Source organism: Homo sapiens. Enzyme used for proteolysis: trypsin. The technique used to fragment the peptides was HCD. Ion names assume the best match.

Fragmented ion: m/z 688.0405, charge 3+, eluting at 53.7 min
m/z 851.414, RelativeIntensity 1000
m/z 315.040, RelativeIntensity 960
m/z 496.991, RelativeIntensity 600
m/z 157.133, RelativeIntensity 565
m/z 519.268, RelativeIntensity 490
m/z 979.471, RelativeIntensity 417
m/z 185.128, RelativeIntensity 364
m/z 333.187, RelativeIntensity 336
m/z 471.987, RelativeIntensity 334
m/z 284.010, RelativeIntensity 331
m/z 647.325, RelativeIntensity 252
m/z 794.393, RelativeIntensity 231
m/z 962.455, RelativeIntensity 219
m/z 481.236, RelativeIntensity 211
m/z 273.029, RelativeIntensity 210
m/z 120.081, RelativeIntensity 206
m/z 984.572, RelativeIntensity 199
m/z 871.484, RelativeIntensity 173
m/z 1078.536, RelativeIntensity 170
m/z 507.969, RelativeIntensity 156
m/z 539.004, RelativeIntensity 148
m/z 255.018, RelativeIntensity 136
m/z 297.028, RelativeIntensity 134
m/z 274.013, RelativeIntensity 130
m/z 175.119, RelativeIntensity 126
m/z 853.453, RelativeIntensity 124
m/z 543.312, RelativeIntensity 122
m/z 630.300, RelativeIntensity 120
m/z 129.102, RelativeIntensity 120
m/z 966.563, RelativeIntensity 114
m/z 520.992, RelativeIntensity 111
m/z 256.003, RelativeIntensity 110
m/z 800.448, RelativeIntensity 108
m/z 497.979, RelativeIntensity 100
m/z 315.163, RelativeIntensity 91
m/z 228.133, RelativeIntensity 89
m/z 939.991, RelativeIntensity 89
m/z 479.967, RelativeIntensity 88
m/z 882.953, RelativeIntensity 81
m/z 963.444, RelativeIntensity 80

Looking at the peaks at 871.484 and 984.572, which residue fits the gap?
Difference 113.088, in line with leucine or isoleucine (L/I) (residue mass 113.084).

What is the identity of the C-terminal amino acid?
Arginine (R).

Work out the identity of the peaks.
y1 175.119
y3 333.187
y4 519.268
y5 647.325
y6 794.393
y7 851.414
y8 979.471
y9 1078.536
y16²⁺ 882.953
b2 185.128
b9 871.484
b10 984.572
y5-NH3 630.300
y5-H2O²⁺ 315.163
y8-NH3 962.455
y8-H2O²⁺ 481.236
b10-H2O 966.563
a2 157.133
internal-VQ 228.133
imm F 120.081

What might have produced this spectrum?
ALLGSVKDSIVQGFQWGTR
Reliability: confident, 99%